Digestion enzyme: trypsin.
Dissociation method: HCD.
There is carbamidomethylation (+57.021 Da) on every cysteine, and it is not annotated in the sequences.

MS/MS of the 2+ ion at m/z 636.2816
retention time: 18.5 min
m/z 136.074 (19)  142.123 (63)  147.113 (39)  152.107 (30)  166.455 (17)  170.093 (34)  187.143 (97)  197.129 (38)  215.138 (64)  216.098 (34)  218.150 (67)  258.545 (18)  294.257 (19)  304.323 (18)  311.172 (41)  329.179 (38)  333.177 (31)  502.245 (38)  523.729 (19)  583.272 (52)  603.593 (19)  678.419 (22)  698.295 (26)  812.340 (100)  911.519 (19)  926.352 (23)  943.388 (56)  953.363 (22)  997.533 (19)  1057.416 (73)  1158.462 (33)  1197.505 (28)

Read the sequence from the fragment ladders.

The neutral mass calculated from the precursor m/z 636.2816 and charge 2+ is 1270.549 Da.

y ladder from the C-terminus, baseline water + proton = 19.018:
y1 147.113: +128.095 = K
y2 218.150: +71.037 = A
y3 333.177: +115.027 = D
y5 583.272: +250.095 = a gap that could be S + Y
y6 698.295: +115.023 = D
y7 812.340: +114.045 = N
y8 943.388: +131.048 = M
y9 1057.416: +114.028 = N
y10 1158.462: +101.046 = T
Spacing between the final y ion and MH+: 113.09 = L/I

Stepping through the b ions from the N-terminus, beginning from a proton (1.007):
b2 215.138: +214.131 = a gap that could be L/I + T
b3 329.179: +114.041 = N

Together the steps give LTNMND<250.095>DAK, with each open stretch written as its mass. Mass does not tell L from I, so L stands for either.

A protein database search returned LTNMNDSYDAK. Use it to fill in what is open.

250.095 Da is SY, whose residues add up to 250.095.
Calculated mass 1270.550 Da; observed 1270.549 Da.

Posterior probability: 0.99
Fragment ions:
* 147.113 = y1
* 218.150 = y2
* 333.177 = y3
* 583.272 = y5
* 698.295 = y6
* 812.340 = y7
* 943.388 = y8
* 1057.416 = y9
* 1158.462 = y10
* 215.138 = b2
* 329.179 = b3
* 926.352 = y8-NH3
* 197.129 = b2-H2O
* 311.172 = b3-H2O
* 187.143 = a2
* 216.098 = int TN
* 136.074 = Y immonium